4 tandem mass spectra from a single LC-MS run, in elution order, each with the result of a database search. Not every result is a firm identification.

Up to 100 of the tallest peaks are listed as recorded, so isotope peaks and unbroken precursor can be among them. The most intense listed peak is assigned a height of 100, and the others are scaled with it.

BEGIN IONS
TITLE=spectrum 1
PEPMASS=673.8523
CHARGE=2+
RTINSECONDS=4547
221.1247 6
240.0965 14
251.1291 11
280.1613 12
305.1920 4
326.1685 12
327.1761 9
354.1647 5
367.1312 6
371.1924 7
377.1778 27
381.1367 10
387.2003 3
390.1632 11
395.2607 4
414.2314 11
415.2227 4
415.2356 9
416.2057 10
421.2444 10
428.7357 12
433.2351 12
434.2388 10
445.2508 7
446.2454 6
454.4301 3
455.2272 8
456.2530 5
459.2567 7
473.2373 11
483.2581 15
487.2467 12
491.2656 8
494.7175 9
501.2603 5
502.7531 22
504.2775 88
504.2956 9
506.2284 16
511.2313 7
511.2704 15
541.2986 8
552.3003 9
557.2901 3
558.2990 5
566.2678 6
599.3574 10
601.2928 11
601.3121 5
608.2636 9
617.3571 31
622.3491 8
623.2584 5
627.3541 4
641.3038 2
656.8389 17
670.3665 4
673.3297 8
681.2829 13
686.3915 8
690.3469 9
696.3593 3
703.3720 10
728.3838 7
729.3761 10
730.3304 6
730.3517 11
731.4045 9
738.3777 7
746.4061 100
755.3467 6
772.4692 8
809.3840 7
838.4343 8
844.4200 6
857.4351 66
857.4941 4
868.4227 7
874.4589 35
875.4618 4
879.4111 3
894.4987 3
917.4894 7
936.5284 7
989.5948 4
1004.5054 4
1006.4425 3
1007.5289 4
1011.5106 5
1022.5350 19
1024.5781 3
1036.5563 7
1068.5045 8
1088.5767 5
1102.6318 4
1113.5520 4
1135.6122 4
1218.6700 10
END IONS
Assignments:
y4: 433.2351
y5 +A: 504.2775
y6 +I: 617.3571
y7 +E: 746.4061
y8 +Q: 874.4589
y9 2+ +F: 511.2704
b3 +(pyro)-QLT: 326.1685
b4 +F: 473.2373
b5 +Q: 601.2928
b6 +E: 730.3304
y4-H2O: 415.2227
y4-NH3: 416.2057
y5-NH3: 487.2467
y6-H2O: 599.3574
y7-H2O: 728.3838
y7-NH3: 729.3761
y8-NH3: 857.4351
y8-H2O 2+: 428.7357
y9-NH3: 1004.5054
y9-NH3 2+: 502.7531
b4-H2O: 455.2272
QEI internal: 371.1924
TFQ internal: 377.1778
y8 13C: 875.4618
Likeliest peptide: (pyro)-QLTFQEIAQSAK (very strong)
Precursor mass error: +1.7 ppm | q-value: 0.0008

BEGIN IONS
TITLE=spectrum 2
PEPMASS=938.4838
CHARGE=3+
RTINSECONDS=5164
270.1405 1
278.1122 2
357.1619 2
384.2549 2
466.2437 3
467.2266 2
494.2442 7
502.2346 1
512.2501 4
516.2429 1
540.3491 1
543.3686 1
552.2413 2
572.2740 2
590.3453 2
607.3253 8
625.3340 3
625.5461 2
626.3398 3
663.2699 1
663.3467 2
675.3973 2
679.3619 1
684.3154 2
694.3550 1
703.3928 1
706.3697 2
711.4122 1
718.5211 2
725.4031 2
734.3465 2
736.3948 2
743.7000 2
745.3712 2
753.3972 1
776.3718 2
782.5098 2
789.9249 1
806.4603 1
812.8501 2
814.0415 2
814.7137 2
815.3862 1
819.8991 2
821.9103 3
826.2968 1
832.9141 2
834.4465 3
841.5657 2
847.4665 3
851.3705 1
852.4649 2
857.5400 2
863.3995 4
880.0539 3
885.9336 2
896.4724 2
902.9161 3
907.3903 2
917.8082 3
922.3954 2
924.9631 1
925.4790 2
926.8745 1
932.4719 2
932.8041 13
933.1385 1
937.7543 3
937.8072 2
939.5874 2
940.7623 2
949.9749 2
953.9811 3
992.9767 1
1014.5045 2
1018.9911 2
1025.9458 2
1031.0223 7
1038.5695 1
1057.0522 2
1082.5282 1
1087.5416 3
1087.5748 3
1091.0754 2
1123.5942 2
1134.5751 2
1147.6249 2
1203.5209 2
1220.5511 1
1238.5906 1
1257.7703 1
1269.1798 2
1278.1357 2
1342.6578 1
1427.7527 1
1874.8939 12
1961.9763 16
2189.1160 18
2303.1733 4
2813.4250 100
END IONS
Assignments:
y4: 552.2413
y18: 1961.9763
y19 2+ +V: 1031.0223
y20 +Q: 2189.1160
b4: 512.2501
b5 +I: 625.3340
b6 +Q: 753.3972
b7 +V: 852.4649
y5-H2O: 663.2699
y6-H2O: 776.3718
b4-H2O: 494.2442
b5-H2O: 607.3253
b7-H2O: 834.4465
parent-H2O 3+: 932.4719
parent-NH3 3+: 932.8041
parent: 2813.4250
parent-NH3 3+ 13C: 933.1385
Likeliest peptide: EPVWIQVGGALLGKPVSC(cam)QLETEM(ox)R (weak)

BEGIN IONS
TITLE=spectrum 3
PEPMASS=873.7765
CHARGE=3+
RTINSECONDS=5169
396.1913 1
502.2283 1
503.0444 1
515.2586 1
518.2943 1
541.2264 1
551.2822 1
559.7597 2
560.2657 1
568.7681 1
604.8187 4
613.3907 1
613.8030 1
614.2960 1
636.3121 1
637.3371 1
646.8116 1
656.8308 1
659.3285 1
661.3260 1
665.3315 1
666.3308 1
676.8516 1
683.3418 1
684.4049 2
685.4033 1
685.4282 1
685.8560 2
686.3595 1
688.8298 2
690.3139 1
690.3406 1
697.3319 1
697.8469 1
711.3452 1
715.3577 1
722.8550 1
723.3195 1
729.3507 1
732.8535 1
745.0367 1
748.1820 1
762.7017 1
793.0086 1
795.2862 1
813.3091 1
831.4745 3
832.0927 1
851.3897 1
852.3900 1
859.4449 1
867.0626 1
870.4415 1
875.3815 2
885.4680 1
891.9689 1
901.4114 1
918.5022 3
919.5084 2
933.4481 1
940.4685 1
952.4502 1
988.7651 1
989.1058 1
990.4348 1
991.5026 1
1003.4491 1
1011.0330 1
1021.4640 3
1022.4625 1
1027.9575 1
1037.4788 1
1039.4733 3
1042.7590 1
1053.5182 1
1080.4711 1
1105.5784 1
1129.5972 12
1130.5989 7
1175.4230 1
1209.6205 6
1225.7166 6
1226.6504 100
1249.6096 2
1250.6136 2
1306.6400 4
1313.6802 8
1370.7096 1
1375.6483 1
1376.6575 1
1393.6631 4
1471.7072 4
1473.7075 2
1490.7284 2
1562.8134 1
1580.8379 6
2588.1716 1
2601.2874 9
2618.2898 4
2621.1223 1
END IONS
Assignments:
y6: 684.4049
y7 +F: 831.4745
y8 +S: 918.5022
y10 +PN: 1129.5972
y11 +P: 1226.6504
y12 +S: 1313.6802
y13 +G: 1370.7096
y13 2+: 685.8560
y15 +PL: 1580.8379
b5: 518.2943
b6 +M(ox): 665.3315
b8 +AD: 851.3897
b9 +T: 952.4502
b10 +S: 1039.4733
b12 +PL: 1249.6096
b13 +G: 1306.6400
b14 +S: 1393.6631
b15 +P: 1490.7284
y11-NH3: 1209.6205
y11-H2O 2+: 604.8187
y13-H2O 2+: 676.8516
b10-H2O: 1021.4640
b14-H2O: 1375.6483
a6: 637.3371
PPNSFA internal: 614.2960
y6 13C: 685.4033
y13 2+ 13C: 686.3595
b8 13C: 852.3900
y8 13C: 919.5084
b10-H2O 13C: 1022.4625
y10 13C: 1130.5989
b12 13C: 1250.6136
b14-H2O 13C: 1376.6575
Likeliest peptide: LLSGFM(ox)ADTSPLGSPPNSFAPLVER (strong)
Precursor mass error: +1.0 ppm | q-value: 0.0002

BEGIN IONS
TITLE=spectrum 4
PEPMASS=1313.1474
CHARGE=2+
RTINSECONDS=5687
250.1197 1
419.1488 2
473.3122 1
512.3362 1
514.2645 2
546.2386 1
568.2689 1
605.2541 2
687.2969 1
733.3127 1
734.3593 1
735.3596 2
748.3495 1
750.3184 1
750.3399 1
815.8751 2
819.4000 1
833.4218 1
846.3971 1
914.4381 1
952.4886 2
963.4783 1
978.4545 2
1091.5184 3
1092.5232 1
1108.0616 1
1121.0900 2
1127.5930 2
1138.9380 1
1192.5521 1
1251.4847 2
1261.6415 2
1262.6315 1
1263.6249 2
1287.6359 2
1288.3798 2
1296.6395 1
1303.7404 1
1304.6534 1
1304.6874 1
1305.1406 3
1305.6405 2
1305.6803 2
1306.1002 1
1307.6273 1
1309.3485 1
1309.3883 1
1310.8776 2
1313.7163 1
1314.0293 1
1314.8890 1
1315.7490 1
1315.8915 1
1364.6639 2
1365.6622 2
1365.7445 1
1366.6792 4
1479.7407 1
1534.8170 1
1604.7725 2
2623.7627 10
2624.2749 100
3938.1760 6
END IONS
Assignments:
y6: 734.3593
y7 +V: 833.4218
y12: 1364.6639
b7: 750.3399
b9 +LD: 978.4545
b10 +I: 1091.5184
b12 +GL: 1261.6415
parent-NH3 2+: 1304.6534
b10 13C: 1092.5232
y12 13C: 1365.6622
Likeliest peptide: TDATM(ox)TILDIGLPTGFEVEETDLK (weak)

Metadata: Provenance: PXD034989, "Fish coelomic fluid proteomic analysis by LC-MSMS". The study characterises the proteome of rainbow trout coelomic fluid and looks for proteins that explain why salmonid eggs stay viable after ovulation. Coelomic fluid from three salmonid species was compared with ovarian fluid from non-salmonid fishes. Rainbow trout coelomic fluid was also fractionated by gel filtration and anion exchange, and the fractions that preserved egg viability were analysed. Peptides were generated by digestion with trypsin. Recorded on timsTOF Pro.